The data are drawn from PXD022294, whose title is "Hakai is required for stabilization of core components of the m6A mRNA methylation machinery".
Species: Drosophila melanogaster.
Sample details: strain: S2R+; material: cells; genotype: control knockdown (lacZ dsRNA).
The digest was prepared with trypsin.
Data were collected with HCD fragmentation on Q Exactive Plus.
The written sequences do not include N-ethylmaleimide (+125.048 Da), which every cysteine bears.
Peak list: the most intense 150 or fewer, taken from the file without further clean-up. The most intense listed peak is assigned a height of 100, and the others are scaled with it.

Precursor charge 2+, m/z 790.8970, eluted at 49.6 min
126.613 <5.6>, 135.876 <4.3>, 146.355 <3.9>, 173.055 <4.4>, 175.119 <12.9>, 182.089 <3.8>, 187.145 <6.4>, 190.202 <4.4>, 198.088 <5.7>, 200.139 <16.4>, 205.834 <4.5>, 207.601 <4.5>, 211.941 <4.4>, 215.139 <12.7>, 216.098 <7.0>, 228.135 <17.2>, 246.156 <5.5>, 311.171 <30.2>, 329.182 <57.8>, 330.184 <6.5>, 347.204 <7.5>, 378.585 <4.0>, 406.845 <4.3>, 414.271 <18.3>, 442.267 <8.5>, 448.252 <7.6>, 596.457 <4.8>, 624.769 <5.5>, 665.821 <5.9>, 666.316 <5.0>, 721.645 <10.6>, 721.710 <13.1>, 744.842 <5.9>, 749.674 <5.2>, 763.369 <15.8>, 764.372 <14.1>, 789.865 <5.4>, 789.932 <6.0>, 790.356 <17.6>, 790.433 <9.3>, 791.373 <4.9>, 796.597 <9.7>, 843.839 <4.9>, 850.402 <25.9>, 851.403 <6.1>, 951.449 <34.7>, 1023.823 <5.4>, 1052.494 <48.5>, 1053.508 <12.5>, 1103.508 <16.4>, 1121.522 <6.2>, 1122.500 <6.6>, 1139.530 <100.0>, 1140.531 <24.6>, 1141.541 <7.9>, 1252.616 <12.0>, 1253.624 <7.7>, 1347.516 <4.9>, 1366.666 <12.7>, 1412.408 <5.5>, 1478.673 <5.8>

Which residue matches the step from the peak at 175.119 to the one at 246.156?
It works out to 71.037, which fits alanine (A) (residue mass 71.037).

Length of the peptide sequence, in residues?
Residue count: 15.

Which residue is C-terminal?
Arginine, symbol R.

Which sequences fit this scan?
ITNLSTTSNNSTTAR (very strong, 99%)

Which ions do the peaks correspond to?
y1: 175.119
y2: 246.156
y3: 347.204
y4: 448.252
y7: 763.369
y8: 850.402
y9: 951.449
y10: 1052.494
y11: 1139.530
y12: 1252.616
y13: 1366.666
b2: 215.139
b3: 329.182
b4: 442.267
y11-H2O: 1121.522
y11-NH3: 1122.500
b3-H2O: 311.171
a2: 187.145
a4: 414.271
int(TN-H2O): 198.088
int(NL-CO): 200.139
int(TN): 216.098
int(NL): 228.135
b3 M+1: 330.184
y7 M+1: 764.372
y8 M+1: 851.403
y11 M+1: 1140.531
y11 M+2: 1141.541
y12 M+1: 1253.624